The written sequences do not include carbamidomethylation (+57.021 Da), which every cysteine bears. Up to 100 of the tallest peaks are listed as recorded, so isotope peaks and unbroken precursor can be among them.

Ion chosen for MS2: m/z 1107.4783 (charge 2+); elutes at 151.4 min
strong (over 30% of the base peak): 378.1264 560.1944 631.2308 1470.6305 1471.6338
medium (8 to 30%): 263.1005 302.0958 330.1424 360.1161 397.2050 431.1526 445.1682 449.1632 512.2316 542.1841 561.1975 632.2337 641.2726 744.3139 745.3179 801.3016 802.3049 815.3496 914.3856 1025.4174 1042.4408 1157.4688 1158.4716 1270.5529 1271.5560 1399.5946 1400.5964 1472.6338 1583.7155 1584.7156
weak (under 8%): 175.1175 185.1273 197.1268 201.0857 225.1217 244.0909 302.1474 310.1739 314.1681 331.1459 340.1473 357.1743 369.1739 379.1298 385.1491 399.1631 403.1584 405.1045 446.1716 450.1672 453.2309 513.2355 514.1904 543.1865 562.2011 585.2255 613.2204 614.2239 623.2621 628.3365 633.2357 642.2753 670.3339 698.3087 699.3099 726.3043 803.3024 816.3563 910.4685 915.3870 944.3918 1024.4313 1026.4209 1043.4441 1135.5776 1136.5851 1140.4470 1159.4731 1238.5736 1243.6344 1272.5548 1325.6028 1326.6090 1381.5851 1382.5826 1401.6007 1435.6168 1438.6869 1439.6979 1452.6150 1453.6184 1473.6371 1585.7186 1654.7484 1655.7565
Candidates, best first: {"[Gln->pyro-Glu]-QAFDDAIAELDQLCEDSYK": "99%"}
Calculated monoisotopic mass: 2212.9470 Da
Explained intensity: 89%
Bonds covered: 15 of 18
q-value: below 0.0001
Neutral mass: 2212.942 Da
Order not fixed by the main ion series: Q1-F3, Y18-K19
Assignments:
m/z 560.1944: b5
m/z 631.2308: b6
m/z 1470.6305: y12
m/z 1471.6338: y12 isotope
m/z 378.1264: internal-FDD
m/z 1157.4688: y9
m/z 632.2337: b6 isotope
m/z 801.3016: y6
m/z 561.1975: b5 isotope
m/z 1270.5529: y10
m/z 1399.5946: y11
m/z 744.3139: b7
m/z 1400.5964: y11 isotope
m/z 1472.6338: y12 2nd isotope
m/z 1271.5560: y10 isotope
m/z 445.1682: b4
m/z 914.3856: y7
m/z 542.1841: b5-H2O
m/z 1158.4716: y9 isotope
m/z 330.1424: b3
m/z 449.1632: internal-AFDD
m/z 1584.7156: y13 isotope
m/z 397.2050: y3
m/z 512.2316: y4
m/z 1042.4408: y8
m/z 1583.7155: y13
m/z 815.3496: b8
m/z 802.3049: y6 isotope
m/z 641.2726: y5
m/z 745.3179: b7 isotope
m/z 302.0958: internal-DDA
m/z 263.1005: internal-FD
m/z 1025.4174: y8-NH3
m/z 613.2204: b6-H2O
m/z 915.3870: y7 isotope
m/z 1272.5548: y10 2nd isotope
m/z 1401.6007: y11 2nd isotope
m/z 1043.4441: y8 isotope
m/z 379.1298: internal-FDD isotope
m/z 1381.5851: y11-H2O
m/z 357.1743: internal-LDQ
m/z 1026.4209: y8-NH3 isotope
m/z 310.1739: y2
m/z 302.1474: a3
m/z 1585.7186: y13 2nd isotope
m/z 633.2357: b6 2nd isotope
m/z 1159.4731: y9 2nd isotope
m/z 816.3563: b8 isotope
m/z 1453.6184: y12-H2O isotope
m/z 446.1716: b4 isotope
m/z 562.2011: b5 2nd isotope
m/z 1452.6150: y12-H2O
m/z 244.0909: internal-DQ
m/z 1382.5826: y11-H2O isotope
m/z 450.1672: internal-AFDD isotope
m/z 405.1045: internal-CED
m/z 314.1681: internal-IAE
m/z 543.1865: b5-H2O isotope
m/z 513.2355: y4 isotope
m/z 642.2753: y5 isotope
m/z 185.1273: internal-AI
m/z 614.2239: b6-H2O isotope
m/z 1473.6371: y12 3rd isotope
m/z 944.3918: b9
m/z 201.0857: internal-AE
m/z 803.3024: y6 2nd isotope
m/z 1654.7484: y14
m/z 623.2621: y5-H2O
m/z 1140.4470: y9-NH3
m/z 403.1584: internal-LCE
m/z 726.3043: b7-H2O
m/z 1655.7565: y14 isotope
m/z 1024.4313: y8-H2O
m/z 385.1491: internal-LCE-H2O
m/z 331.1459: b3 isotope

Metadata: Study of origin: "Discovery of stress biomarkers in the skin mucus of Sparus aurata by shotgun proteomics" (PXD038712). Source organism: Sparus aurata. Gilthead seabream were exposed to mild and more intense levels of different stressors (overcrowding, repeated net-handling, hypoxia) in triplicate tanks, with four fish per tank sampled. Skin mucus proteomes were profiled by shotgun proteomics to find minimally invasive stress biomarkers and stress-related pathway changes. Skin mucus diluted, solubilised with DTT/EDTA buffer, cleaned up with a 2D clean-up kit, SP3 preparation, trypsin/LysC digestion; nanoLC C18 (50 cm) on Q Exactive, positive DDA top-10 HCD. Recorded for this sample: material: skin mucus; treatment: hypoxia. The digestion used trypsin. The mass spectrometer was Q Exactive.